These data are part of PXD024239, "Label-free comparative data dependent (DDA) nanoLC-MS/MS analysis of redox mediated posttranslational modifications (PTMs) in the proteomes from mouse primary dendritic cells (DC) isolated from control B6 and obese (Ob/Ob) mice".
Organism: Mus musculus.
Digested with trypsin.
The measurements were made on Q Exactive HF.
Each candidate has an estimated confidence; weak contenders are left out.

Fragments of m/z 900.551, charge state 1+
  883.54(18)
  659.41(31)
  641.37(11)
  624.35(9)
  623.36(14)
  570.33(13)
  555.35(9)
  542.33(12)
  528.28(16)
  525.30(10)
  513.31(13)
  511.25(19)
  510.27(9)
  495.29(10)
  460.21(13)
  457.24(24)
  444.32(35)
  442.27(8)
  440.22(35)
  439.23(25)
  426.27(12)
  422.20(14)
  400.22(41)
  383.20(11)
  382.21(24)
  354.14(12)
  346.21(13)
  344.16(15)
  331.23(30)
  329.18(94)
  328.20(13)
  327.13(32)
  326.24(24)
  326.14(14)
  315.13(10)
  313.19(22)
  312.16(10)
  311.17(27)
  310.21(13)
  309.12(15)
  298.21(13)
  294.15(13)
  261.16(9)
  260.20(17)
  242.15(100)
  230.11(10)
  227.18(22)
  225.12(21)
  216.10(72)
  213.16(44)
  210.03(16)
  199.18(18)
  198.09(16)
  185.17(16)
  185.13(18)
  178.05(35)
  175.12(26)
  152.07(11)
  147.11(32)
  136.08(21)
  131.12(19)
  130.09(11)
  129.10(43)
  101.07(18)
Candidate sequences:
  QSQLLALK (0.99)
Intensity explained: 39%
Bonds covered: 6 of 7
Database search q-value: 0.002
Protein match: CDK5 regulatory subunit-associated protein 3 (Cdk5rap3, Q99LM2)
Location: 440-447
Species: Mus musculus
Peak annotations: 101.07 a1 | 129.10 y1-H2O | 147.11 y1 | 216.10 b2 | 260.20 y2 | 298.21 int LLA | 311.17 int SQL-H2O | 329.18 int SQL | 331.23 y3 | 344.16 b3 | 426.27 int QLLA | 439.23 b4-H2O | 440.22 b4-NH3 | 442.27 int SQLL | 444.32 y4 | 457.24 b4 | 542.33 a5 | 570.33 b5 | 623.36 b6-H2O | 641.37 b6